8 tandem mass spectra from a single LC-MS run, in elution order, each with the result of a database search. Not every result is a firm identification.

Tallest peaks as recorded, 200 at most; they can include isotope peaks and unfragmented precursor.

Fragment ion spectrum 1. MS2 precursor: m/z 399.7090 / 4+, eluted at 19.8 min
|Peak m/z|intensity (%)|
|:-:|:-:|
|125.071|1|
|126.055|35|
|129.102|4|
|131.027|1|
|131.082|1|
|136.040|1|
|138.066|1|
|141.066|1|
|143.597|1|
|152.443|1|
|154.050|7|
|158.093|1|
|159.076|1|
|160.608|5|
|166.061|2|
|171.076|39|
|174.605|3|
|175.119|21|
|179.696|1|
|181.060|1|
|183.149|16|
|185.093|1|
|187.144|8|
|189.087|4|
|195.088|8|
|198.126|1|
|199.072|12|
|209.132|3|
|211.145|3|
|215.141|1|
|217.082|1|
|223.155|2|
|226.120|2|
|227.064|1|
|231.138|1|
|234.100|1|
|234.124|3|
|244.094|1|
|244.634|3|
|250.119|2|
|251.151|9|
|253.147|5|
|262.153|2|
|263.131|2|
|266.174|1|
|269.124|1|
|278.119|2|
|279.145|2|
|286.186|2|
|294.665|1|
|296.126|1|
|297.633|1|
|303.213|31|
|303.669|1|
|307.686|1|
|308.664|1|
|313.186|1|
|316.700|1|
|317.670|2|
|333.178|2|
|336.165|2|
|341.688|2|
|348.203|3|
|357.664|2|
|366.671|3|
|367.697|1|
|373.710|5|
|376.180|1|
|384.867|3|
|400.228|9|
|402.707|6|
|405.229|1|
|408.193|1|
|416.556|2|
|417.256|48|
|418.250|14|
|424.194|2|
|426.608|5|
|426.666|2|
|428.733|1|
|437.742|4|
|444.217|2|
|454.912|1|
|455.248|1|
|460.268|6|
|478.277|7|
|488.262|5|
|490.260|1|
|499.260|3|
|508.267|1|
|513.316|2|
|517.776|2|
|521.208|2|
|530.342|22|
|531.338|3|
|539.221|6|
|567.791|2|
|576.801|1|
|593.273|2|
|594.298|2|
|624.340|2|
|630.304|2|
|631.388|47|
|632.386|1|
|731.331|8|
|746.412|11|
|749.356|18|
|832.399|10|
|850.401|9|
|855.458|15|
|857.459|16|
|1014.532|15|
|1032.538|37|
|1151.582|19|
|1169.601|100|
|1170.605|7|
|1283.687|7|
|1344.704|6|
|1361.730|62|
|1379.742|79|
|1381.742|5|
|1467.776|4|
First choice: ESPLHGTQN(deam)TINKR - 99%
Formula: C66H110N22O24; Cleavages seen: 11 of 13; Protein match: Avidin (AVD, P02701); Protein positions: 70-83; Protein's organism: Gallus gallus; Order not fixed by the main ion series: E1-S2, P3-L4
Identified fragments:
- 175.119: y1 +R
- 303.213: y2 +K
- 417.256: y3 +N
- 209.132: y3++
- 530.342: y4 +I
- 631.388: y5 +T
- 746.412: y6 +N(deam)
- 373.710: y6++
- 437.742: y7++ +Q
- 488.262: y8++ +T
- 1032.538: y9 +G
- 1169.601: y10 +H
- 1379.742: y12 +PL
- 217.082: b2 +ES
- 850.401: b8
- 158.093: y1-NH3
- 286.186: y2-NH3
- 143.597: y2-NH3++
- 513.316: y4-NH3
- 307.686: y5-NH3++
- 857.459: y7-NH3
- 428.733: y7-H2O++
- 1014.532: y9-H2O
- 508.267: y9-NH3++
- 1151.582: y10-H2O
- 576.801: y10-NH3++
- 1361.730: y12-H2O
- 199.072: b2-H2O
- 296.126: b3-H2O
- 832.399: b8-H2O
- 189.087: a2
- 131.082: int(GT-CO)
- 141.066: int(GT-H2O)
- 159.076: int(GT)
- 183.149: int(PL-CO)
- 185.093: int(SP)
- 187.144: int(TI-CO)
- 195.088: int(HG)
- 211.145: int(PL)
- 215.141: int(TI)
- 223.155: int(LH-CO)
- 244.094: int(QN(deam))
- 251.151: int(LH)
- 348.203: int(PLH)
- 424.194: int(HGTQ)
- 632.386: y5 isotope
- 1170.605: y10 isotope

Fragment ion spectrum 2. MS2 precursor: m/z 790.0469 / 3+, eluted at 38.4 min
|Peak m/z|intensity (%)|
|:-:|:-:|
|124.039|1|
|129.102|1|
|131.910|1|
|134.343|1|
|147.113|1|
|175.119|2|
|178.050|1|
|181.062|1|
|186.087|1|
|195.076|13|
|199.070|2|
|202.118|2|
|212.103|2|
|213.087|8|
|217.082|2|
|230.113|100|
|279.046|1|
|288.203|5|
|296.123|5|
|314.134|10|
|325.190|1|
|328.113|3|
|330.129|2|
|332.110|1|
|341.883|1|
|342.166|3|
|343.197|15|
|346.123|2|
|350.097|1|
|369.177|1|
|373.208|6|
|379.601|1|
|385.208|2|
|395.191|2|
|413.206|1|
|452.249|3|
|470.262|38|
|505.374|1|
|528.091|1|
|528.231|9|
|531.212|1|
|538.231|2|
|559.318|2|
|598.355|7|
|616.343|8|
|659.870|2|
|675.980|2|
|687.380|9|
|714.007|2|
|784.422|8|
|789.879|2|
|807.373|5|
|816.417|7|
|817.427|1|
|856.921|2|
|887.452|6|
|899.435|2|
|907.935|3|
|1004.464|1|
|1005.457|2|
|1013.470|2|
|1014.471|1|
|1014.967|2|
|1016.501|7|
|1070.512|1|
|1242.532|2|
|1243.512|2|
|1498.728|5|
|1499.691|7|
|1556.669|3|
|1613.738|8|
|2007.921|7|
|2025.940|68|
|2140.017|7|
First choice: TQIPDTVN(deam)GGNSGNLDGEKPPEK - 55% / TQIPDTVNGGN(deam)SGNLDGEKPPEK - 20% / TQIPDTVNGGNSGN(deam)LDGEKPPEK - 15%
The site of the modification is ambiguous.
Protein match: Ras-related protein Rab-27B (RAB27B, O00194); Protein positions: 192-214; Protein's organism: Homo sapiens
Identified fragments (best match):
- 147.113: y1 +K
- 373.208: y3 +PE
- 470.262: y4 +P
- 598.355: y5 +K
- 784.422: y7 +GE
- 899.435: y8 +D
- 1498.728: y15
- 1613.738: y16 +N(deam)
- 807.373: y16++
- 2025.940: y20
- 1013.470: y20++
- 675.980: y20+++
- 230.113: b2 +TQ
- 343.197: b3 +I
- 129.102: y1-H2O
- 452.249: y4-H2O
- 2007.921: y20-H2O
- 1004.464: y20-H2O++
- 212.103: b2-H2O
- 213.087: b2-NH3
- 325.190: b3-H2O
- 202.118: a2
- 199.070: int(DT-H2O)
- 217.082: int(DT)
- 296.123: int(PDT-H2O)
- 314.134: int(PDT)
- 413.206: int(PDTV)
- 528.231: int(PDTVN(deam))

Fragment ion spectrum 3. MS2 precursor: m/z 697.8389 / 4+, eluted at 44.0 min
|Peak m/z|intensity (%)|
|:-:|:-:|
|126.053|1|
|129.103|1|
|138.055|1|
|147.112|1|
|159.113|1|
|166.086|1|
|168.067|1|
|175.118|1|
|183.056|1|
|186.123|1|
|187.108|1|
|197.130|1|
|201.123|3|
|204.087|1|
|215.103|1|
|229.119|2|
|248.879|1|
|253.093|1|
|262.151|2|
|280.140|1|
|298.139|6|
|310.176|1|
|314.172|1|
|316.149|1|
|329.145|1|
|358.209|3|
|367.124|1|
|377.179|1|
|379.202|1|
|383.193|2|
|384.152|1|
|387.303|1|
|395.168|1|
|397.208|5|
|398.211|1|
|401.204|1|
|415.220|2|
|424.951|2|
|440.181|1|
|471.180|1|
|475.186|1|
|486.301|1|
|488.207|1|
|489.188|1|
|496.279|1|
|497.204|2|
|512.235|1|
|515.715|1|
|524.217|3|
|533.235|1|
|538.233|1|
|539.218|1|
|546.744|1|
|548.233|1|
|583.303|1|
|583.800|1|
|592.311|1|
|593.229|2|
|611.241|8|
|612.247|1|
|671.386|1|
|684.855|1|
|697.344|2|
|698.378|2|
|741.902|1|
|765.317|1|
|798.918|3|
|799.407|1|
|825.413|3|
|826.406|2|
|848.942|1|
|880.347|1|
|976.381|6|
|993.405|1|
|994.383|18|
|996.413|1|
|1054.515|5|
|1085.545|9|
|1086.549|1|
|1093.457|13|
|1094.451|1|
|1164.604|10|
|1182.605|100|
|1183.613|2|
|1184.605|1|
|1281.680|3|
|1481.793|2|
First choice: AAHDESPGN(deam)NVVDISVPPTTDGQKPNK - 70% / AAHDESPGNN(deam)VVDISVPPTTDGQKPNK - 15% / another sequence or form - 15%
The site of the modification is ambiguous.
Protein match: Ras-related protein Rab-11B (RAB11B, Q15907); Protein positions: 185-211; Protein's organism: Homo sapiens
Identified fragments (best match):
- 147.112: y1 +K
- 358.209: y3 +PN
- 486.301: y4 +K
- 671.386: y6 +GQ
- 1085.545: y10
- 1182.605: y11 +P
- 1281.680: y12 +V
- 684.855: y13++ +S
- 1481.793: y14 +I
- 798.918: y15++ +D
- 280.140: b3 +AAH
- 395.168: b4 +D
- 524.217: b5 +E
- 611.241: b6 +S
- 765.317: b8 +PG
- 880.347: b9 +N(deam)
- 994.383: b10 +N
- 1093.457: b11 +V
- 129.103: y1-H2O
- 1164.604: y11-H2O
- 583.303: y11-NH3++
- 593.229: b6-H2O
- 976.381: b10-H2O
- 489.188: b10-NH3++
- 538.233: b11-H2O++
- 159.113: int(SV-CO)
- 187.108: int(SV)
- 197.130: int(VP)
- 201.123: int(IS)
- 215.103: int(VD)
- 229.119: int(DI)
- 253.093: int(HD)
- 298.139: int(DIS-H2O)
- 314.172: int(VVD)
- 316.149: int(DIS)
- 329.145: int(N(deam)NV)
- 384.152: int(PGN(deam)N)
- 397.208: int(PPTT)
- 415.220: int(VDIS)
- 512.235: int(PPTTD)
- 398.211: int(PPTT) isotope
- 612.247: b6 isotope
- 1086.549: y10 isotope
- 1094.451: b11 isotope
- 1183.613: y11 isotope

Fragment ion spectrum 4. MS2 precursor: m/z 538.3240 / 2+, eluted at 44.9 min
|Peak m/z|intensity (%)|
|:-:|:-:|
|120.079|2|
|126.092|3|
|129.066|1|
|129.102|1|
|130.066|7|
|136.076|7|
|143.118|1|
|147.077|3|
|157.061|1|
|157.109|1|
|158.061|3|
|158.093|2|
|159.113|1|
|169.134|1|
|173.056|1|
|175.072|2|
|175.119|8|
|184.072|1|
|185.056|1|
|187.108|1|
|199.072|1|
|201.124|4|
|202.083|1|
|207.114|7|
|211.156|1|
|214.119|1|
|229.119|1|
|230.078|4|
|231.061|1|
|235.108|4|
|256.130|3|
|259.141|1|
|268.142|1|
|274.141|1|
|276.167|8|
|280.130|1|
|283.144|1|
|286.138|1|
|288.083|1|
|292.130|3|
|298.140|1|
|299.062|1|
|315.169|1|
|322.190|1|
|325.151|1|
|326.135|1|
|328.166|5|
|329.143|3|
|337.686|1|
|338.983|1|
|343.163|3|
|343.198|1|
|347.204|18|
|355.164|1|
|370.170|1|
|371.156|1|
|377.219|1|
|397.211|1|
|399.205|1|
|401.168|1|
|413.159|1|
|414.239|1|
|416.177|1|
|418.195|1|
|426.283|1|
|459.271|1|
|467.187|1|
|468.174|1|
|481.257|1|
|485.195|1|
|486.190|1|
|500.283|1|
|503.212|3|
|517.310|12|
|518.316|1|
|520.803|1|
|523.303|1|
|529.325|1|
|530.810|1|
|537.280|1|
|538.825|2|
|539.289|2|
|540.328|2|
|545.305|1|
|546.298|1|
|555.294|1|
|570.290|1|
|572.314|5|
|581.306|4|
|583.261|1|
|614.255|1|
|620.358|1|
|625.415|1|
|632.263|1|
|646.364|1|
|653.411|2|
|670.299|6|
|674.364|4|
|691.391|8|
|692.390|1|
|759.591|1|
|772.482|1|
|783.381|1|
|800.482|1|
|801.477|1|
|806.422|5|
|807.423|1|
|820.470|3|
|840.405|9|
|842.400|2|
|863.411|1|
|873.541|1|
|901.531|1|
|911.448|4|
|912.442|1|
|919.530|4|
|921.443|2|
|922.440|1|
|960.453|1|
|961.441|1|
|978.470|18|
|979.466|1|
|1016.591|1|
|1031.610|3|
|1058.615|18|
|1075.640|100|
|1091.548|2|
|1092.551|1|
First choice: RVGINIFTR - 90%
Formula: C48H82N16O12; Cleavages seen: 7 of 8; Protein match: Avidin (AVD, P02701); Protein positions: 138-146; Protein's organism: Gallus gallus; Termini: one end was not made by the enzyme; Order not fixed by the main ion series: G3-I4
Identified fragments:
- 175.119: y1 +R
- 276.167: y2 +T
- 820.470: y7
- 919.530: y8 +V
- 426.283: b4
- 540.328: b5 +N
- 653.411: b6 +I
- 800.482: b7 +F
- 901.531: b8 +T
- 157.109: y1-H2O
- 158.093: y1-NH3
- 259.141: y2-NH3
- 523.303: b5-NH3
- 625.415: a6
- 772.482: a7
- 1075.640: p

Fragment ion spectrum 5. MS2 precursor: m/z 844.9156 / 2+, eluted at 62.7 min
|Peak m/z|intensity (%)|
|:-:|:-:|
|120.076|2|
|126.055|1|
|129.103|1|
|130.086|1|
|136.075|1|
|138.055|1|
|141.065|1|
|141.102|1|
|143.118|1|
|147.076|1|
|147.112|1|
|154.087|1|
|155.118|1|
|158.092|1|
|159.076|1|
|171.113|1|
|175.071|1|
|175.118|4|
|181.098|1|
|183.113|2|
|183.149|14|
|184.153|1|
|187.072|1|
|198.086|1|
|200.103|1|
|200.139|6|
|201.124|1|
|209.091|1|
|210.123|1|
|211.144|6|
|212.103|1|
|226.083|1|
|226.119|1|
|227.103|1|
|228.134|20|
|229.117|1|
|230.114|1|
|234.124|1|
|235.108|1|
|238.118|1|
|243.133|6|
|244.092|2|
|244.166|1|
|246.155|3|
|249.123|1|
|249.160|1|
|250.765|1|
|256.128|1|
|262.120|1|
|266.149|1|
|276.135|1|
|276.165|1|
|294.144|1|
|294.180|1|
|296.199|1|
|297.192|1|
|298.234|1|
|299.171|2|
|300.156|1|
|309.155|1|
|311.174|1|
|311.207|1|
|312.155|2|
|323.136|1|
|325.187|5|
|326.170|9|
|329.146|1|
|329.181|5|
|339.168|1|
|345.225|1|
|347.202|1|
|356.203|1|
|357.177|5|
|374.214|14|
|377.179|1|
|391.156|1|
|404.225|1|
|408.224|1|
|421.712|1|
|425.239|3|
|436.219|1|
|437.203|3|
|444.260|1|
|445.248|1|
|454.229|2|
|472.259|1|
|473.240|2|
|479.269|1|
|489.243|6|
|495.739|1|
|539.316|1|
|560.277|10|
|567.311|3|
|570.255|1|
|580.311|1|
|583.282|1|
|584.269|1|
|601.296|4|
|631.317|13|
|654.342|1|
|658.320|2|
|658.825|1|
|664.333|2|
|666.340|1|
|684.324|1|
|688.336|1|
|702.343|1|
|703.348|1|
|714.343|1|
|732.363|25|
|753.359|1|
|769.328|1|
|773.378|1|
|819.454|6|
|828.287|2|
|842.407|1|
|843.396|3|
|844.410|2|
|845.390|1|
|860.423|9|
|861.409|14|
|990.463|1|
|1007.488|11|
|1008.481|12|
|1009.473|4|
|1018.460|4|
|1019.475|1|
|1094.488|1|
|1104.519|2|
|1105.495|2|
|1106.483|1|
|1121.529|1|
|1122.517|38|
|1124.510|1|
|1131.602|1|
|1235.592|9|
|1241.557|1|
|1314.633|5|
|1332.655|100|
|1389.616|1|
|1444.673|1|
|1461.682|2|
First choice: GGLEPIN(deam)FQTAADQAR - 95%
Formula: C72H113N21O26; Cleavages seen: 13 of 15; Protein match: Ovalbumin (SERPINB14, P01012); Protein positions: 128-143; Protein's organism: Gallus gallus; Order not fixed by the main ion series: G1-L3
Identified fragments:
- 175.118: y1 +R
- 246.155: y2 +A
- 374.214: y3 +Q
- 489.243: y4 +D
- 560.277: y5 +A
- 631.317: y6 +A
- 732.363: y7 +T
- 860.423: y8 +Q
- 1007.488: y9 +F
- 1122.517: y10 +N(deam)
- 1235.592: y11 +I
- 1332.655: y12 +P
- 228.134: b3 +GGL
- 357.177: b4 +E
- 454.229: b5 +P
- 567.311: b6 +I
- 158.092: y1-NH3
- 356.203: y3-H2O
- 842.407: y8-H2O
- 421.712: y8-H2O++
- 990.463: y9-NH3
- 495.739: y9-NH3++
- 1105.495: y10-NH3
- 1314.633: y12-H2O
- 658.320: y12-NH3++
- 1444.673: y13-NH3
- 210.123: b3-H2O
- 339.168: b4-H2O
- 436.219: b5-H2O
- 664.333: b7-H2O
- 200.139: a3
- 329.181: a4
- 539.316: a6
- 143.118: int(GL-CO)
- 159.076: int(AD-CO)
- 171.113: int(GL)
- 183.149: int(PI-CO)
- 187.072: int(AD)
- 200.103: int(QA)
- 201.124: int(IN(deam)-CO)
- 209.091: int(EP-H2O)
- 211.144: int(PI)
- 212.103: int(QT-H2O)
- 227.103: int(EP)
- 229.117: int(IN(deam))
- 230.114: int(QT)
- 243.133: int(LE)
- 244.092: int(DQ)
- 276.135: int(FQ)
- 300.156: int(GLE)
- 326.170: int(PIN(deam))
- 377.179: int(FQT)
- 473.240: int(PIN(deam)F)
- 601.296: int(PIN(deam)FQ)
- 702.343: int(PIN(deam)FQT)
- 184.153: int(PI-CO) isotope
- 658.825: y12-NH3++ isotope
- 703.348: int(PIN(deam)FQT) isotope

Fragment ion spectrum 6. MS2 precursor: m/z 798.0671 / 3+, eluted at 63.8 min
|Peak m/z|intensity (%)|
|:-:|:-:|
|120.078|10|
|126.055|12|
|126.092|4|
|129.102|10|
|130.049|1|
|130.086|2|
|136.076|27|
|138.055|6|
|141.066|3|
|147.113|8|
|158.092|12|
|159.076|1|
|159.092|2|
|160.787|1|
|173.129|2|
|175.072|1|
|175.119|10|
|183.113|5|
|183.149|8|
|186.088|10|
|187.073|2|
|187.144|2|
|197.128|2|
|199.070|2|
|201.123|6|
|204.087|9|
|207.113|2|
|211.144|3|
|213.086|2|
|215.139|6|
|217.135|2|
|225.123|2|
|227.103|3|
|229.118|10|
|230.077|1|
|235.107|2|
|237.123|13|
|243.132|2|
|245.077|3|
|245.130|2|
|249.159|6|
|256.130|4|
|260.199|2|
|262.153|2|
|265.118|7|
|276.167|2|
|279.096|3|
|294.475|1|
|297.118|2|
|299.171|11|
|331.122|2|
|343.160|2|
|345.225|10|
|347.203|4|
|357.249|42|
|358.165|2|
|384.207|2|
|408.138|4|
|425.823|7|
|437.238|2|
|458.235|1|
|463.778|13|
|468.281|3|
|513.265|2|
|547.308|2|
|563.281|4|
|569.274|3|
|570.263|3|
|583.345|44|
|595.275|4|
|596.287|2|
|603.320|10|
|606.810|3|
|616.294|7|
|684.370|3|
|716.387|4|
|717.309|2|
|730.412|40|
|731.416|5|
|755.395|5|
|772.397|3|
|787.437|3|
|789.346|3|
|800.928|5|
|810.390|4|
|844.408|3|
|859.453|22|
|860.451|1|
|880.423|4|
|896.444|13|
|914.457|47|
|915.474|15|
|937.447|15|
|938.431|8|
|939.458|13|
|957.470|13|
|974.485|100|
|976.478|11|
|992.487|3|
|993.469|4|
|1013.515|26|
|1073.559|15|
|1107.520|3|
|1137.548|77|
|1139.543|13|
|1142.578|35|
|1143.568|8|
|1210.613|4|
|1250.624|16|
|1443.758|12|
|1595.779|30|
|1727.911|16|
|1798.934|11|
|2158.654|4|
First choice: NALKQETEVELYN(deam)EFPEPIK - 99%
Formula: C108H166N24O37; Cleavages seen: 14 of 19; Protein match: Ras-related protein Rab-7a (RAB7A, P51149); Protein positions: 172-191; Protein's organism: Homo sapiens; Order not fixed by the main ion series: N1-A2, K4-E6, T7-E8, P16-E17
Identified fragments:
- 147.113: y1 +K
- 260.199: y2 +I
- 357.249: y3 +P
- 583.345: y5 +PE
- 730.412: y6 +F
- 859.453: y7 +E
- 974.485: y8 +N(deam)
- 1137.548: y9 +Y
- 569.274: y9++
- 1250.624: y10 +L
- 186.088: b2 +NA
- 299.171: b3 +L
- 684.370: b6 +KQE
- 914.457: b8 +TE
- 1013.515: b9 +V
- 1142.578: b10 +E
- 129.102: y1-H2O
- 130.086: y1-NH3
- 468.281: y4-H2O
- 957.470: y8-NH3
- 384.207: b7-H2O++
- 896.444: b8-H2O
- 563.281: b10-NH3++
- 158.092: a2
- 183.149: int(PI-CO)
- 201.123: int(EV-CO)
- 211.144: int(PI)
- 215.139: int(EL-CO)
- 217.135: int(FP-CO)
- 225.123: int(EL-H2O)
- 227.103: int(PE)
- 229.118: int(EV)
- 243.132: int(EL)
- 245.077: int(N(deam)E)
- 245.130: int(FP)
- 279.096: int(YN(deam))
- 408.138: int(YN(deam)E)
- 437.238: int(PEPI)
- 120.078: imm. F
- 136.076: imm. Y
- 731.416: y6 isotope
- 860.451: y7 isotope

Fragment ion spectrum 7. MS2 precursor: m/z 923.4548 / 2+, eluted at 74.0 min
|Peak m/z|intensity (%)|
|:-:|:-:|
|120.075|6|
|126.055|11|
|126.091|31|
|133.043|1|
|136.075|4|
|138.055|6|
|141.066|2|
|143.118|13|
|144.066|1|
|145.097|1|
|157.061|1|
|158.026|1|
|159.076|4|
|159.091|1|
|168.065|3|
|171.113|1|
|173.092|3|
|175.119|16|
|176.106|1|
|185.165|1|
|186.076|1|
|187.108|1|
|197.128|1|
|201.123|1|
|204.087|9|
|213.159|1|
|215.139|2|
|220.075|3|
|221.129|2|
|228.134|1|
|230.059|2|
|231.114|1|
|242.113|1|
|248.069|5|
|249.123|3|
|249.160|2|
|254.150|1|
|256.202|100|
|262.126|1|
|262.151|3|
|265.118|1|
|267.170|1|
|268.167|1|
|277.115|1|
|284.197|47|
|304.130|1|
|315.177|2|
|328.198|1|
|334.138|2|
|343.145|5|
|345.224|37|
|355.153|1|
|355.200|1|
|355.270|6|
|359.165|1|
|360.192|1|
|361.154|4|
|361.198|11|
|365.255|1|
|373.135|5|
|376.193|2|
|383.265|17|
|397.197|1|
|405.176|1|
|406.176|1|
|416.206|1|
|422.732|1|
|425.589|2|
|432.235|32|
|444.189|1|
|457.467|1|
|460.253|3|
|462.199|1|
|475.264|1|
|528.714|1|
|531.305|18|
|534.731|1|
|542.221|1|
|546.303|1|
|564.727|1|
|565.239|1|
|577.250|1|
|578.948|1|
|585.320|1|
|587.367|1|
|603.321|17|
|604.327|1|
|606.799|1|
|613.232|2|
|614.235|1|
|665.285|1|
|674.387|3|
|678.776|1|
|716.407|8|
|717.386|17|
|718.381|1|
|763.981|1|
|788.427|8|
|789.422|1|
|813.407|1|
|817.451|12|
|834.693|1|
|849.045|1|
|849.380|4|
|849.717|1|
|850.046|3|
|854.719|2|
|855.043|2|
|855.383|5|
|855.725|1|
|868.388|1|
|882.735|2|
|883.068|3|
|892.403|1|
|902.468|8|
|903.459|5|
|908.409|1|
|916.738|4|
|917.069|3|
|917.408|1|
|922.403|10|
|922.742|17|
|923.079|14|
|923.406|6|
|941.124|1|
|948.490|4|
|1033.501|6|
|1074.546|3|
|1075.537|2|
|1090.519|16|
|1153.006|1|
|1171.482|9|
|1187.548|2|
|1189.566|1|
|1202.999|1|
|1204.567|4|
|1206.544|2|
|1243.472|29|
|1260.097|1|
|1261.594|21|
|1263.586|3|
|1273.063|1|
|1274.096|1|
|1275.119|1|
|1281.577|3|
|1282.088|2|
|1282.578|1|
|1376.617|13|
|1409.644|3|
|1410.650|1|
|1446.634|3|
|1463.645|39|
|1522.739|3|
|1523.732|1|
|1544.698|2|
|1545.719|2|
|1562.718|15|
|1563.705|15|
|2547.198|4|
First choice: K(ac)IVSDGNGMNAWVAWR - 90%
Formula: C82H124N24O23S; Cleavages seen: 14 of 15; Protein match: Lysozyme C (LYZ, P00698); Protein positions: 115-130; Protein's organism: Gallus gallus; Order not fixed by the main ion series: K1-I2
Identified fragments:
- 175.119: y1 +R
- 361.198: y2 +W
- 432.235: y3 +A
- 531.305: y4 +V
- 717.386: y5 +W
- 788.427: y6 +A
- 902.468: y7 +N
- 1033.501: y8 +M
- 1090.519: y9 +G
- 1204.567: y10 +N
- 1261.594: y11 +G
- 1376.617: y12 +D
- 1463.645: y13 +S
- 1562.718: y14 +V
- 284.197: b2 +K(ac)I
- 383.265: b3 +V
- 585.320: b5 +SD
- 813.407: b8 +GNG
- 1187.548: y10-NH3
- 1446.634: y13-NH3
- 1544.698: y14-H2O
- 267.170: b2-NH3
- 365.255: b3-H2O
- 143.118: a1
- 256.202: a2
- 355.270: a3
- 171.113: int(VA)
- 185.165: int(IV-CO)
- 187.108: int(VS)
- 213.159: int(IV)
- 126.091: imm. K(ac)-NH3
- 159.091: imm. W

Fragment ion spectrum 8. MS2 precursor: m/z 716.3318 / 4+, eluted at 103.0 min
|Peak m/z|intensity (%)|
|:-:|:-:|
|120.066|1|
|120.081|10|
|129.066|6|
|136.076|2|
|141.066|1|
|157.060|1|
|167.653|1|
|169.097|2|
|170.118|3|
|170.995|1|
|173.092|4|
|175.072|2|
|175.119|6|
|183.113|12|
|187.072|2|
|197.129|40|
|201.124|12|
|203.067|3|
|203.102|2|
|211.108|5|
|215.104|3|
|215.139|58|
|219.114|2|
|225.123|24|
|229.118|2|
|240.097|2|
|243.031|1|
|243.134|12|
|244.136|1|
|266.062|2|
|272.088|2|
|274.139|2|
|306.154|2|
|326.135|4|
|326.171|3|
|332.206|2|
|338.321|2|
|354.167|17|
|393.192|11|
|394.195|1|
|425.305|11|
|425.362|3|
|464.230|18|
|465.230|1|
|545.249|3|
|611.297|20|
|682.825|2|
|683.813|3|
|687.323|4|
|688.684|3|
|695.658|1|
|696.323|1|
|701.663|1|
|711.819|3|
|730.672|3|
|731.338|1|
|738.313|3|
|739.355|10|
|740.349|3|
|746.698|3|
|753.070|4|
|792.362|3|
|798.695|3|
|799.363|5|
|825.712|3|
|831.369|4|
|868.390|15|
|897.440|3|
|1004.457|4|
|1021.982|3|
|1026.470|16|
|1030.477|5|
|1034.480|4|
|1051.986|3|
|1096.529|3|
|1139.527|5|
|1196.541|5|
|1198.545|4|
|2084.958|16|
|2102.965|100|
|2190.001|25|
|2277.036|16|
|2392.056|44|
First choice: EIEVDSSPSVLEILDTAGTEQFASMR + a calcium ion in place of two protons (+37.947 Da) (site open) - 90%
Identified fragments:
- 175.119: y1 +R
- 306.154: y2 +M
- 393.192: y3 +S
- 464.230: y4 +A
- 611.297: y5 +F
- 739.355: y6 +Q
- 868.390: y7 +E
- 1026.470: y9 +GT
- 1198.545: y11 +TA
- 2102.965: y19
- 1051.986: y19++
- 2190.001: y20 +S
- 2277.036: y21 +S
- 2392.056: y22 +D
- 1196.541: y22++
- 243.134: b2 +EI
- 2084.958: y19-H2O
- 225.123: b2-H2O
- 354.167: b3-H2O
- 215.139: a2
- 711.819: p-H2O++++
- 129.066: int(AG)
- 157.060: int(SS-H2O)
- 173.092: int(TA)
- 175.072: int(SS)
- 201.124: int(EV-CO)
- 203.067: int(DS)
- 211.108: int(EV-H2O)
- 215.104: int(VD)
- 219.114: int(FA)
- 229.118: int(EV)
- 120.081: imm. F
- 244.136: b2 isotope
- 394.195: y3 isotope
- 465.230: y4 isotope

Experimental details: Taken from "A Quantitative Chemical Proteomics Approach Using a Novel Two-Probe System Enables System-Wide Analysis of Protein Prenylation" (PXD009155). The study covers Homo sapiens and Mus musculus. Proteolysis: trypsin. Instrument | Q Exactive.